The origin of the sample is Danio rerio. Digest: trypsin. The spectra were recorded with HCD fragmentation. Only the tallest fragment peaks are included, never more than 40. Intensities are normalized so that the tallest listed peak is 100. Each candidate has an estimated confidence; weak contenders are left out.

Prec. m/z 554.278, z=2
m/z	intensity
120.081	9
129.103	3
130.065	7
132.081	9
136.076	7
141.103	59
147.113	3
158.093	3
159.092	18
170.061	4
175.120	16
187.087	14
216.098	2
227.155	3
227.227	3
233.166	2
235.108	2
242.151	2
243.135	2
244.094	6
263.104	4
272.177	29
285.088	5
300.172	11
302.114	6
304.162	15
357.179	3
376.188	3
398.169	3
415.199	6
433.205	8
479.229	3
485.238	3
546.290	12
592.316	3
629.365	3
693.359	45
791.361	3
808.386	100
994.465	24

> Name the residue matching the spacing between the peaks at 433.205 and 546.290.
Difference 113.085, in line with leucine or isoleucine (L/I) (residue mass 113.084).

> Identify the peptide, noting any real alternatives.
LWDFIEER
Estimated confidence: firm, 99%

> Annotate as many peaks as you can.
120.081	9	F immonium
129.103	3	?
130.065	7	?
132.081	9	?
136.076	7	?
141.103	59	?
147.113	3	?
158.093	3	y1-NH3
159.092	18	W immonium
170.061	4	?
175.120	16	y1
187.087	14	?
216.098	2	?
227.155	3	?
227.227	3	?
233.166	2	?
235.108	2	internal DF-CO
242.151	2	?
243.135	2	internal IE
244.094	6	?
263.104	4	internal DF
272.177	29	a2
285.088	5	?
300.172	11	b2
302.114	6	internal WD
304.162	15	y2
357.179	3	?
376.188	3	internal DFI
398.169	3	?
415.199	6	b3
433.205	8	y3
479.229	3	?
485.238	3	?
546.290	12	y4
592.316	3	?
629.365	3	?
693.359	45	y5
791.361	3	y6-NH3
808.386	100	y6
994.465	24	y7
Another precursor seems to contribute: NELQIELQTLM[Oxidation]QGK, charge 3, m/z 554.29; its peaks: y1 147.113, b2 244.094, b3 357.179, y4 479.229, b4 485.238, y5 592.316